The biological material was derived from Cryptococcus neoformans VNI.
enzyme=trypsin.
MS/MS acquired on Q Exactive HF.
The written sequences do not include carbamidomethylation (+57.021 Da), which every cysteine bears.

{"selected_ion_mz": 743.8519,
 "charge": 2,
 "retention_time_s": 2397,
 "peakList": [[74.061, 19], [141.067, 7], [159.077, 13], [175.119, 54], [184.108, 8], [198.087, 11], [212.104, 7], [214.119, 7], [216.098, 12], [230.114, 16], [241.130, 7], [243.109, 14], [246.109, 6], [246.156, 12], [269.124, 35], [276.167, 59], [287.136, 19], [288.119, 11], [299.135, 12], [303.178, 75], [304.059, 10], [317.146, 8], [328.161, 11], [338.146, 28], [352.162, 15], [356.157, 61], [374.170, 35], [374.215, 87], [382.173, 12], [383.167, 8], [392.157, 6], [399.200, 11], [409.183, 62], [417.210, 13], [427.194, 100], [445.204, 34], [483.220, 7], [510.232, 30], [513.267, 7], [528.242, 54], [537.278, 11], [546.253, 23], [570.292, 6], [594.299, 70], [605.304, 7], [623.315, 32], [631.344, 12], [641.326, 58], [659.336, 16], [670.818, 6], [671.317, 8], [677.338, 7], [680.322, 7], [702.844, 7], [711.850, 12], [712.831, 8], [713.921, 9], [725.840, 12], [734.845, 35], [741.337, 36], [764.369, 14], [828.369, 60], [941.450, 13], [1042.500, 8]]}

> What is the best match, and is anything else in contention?
1. AGTGSATLSM[Oxidation]GYAGAR [firm]

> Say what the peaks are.
74.061 -> imm. T, 141.067 -> internal-GT-H2O, 159.077 -> internal-GT, 175.119 -> y(1), 198.087 -> internal-GTG-H2O, 212.104 -> b(3)-H2O, 216.098 -> internal-GTG, 230.114 -> b(3), 246.109 -> internal-TGS, 246.156 -> y(2), 269.124 -> b(4)-H2O, 287.136 -> b(4), 303.178 -> y(3), 317.146 -> internal-TGSA, 356.157 -> b(5)-H2O, 374.170 -> b(5), 374.215 -> y(4), 417.210 -> a(6), 427.194 -> b(6)-H2O, 445.204 -> b(6), 528.242 -> b(7)-H2O, 537.278 -> y(5), 546.253 -> b(7), 594.299 -> y(6), 631.344 -> a(8), 641.326 -> b(8)-H2O, 659.336 -> b(8), 670.818 -> y(14)-H2O++, 671.317 -> y(14)-NH3++, 677.338 -> y(7)-CH4SO, 711.850 -> prec-CH4SO++, 734.845 -> prec-H2O++, 741.337 -> y(7), 764.369 -> y(8)-CH4SO, 828.369 -> y(8), 941.450 -> y(9), 1042.500 -> y(10)